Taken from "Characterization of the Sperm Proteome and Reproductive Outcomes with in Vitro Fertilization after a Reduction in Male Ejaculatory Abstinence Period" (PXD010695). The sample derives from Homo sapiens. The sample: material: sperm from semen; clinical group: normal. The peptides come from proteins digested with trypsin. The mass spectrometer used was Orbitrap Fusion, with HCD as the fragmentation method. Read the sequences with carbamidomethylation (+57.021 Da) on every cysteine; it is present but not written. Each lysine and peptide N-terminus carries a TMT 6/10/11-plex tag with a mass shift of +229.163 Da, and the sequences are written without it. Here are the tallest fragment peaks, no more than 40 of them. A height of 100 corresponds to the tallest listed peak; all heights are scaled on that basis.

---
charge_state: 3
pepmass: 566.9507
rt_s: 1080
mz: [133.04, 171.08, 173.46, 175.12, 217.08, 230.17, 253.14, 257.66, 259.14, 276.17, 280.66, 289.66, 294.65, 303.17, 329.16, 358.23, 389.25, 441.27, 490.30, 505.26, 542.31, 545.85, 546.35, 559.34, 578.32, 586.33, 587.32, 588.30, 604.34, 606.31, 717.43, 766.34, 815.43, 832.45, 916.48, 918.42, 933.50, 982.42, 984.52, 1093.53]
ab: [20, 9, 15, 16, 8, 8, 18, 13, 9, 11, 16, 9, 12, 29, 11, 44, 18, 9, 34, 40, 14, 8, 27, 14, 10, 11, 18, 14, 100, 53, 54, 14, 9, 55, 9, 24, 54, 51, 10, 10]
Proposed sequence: QM[Oxidation]TCTDINTLTR
Reliability: near certain, 99%
Modifications: oxidation on M2; Chemical formula: C65[13C]4H120N19[15N]O25S2; Theoretical neutral mass: 1697.8279 Da; Error: +1.4 ppm; Intensity explained: 79%; Backbone bonds with an ion: 11 of 11; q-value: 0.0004; Protein's organism: Homo sapiens; Observed mass: 1697.830 Da; Residues whose order the peaks leave open: none
Interpreted peaks:
mz,ion
133.04,immonium C(cam)
175.12,y(1)
217.08,internal TD
230.17,tag ion
259.14,y(2)-NH3
276.17,y(2)
358.23,b(1)
389.25,y(3)
441.27,b(2)-CH4SO
490.30,y(4)
505.26,b(2)
542.31,b(3)-CH4SO
578.32,a(3)
586.33,y(5)-H2O
587.32,y(5)-NH3
588.30,b(3)-H2O
604.34,y(5)
606.31,b(3)
717.43,y(6)
766.34,b(4)
815.43,y(7)-NH3
832.45,y(7)
916.48,y(8)-NH3
918.42,b(6)-CH4SO
933.50,y(8)
982.42,b(6)
1093.53,y(9)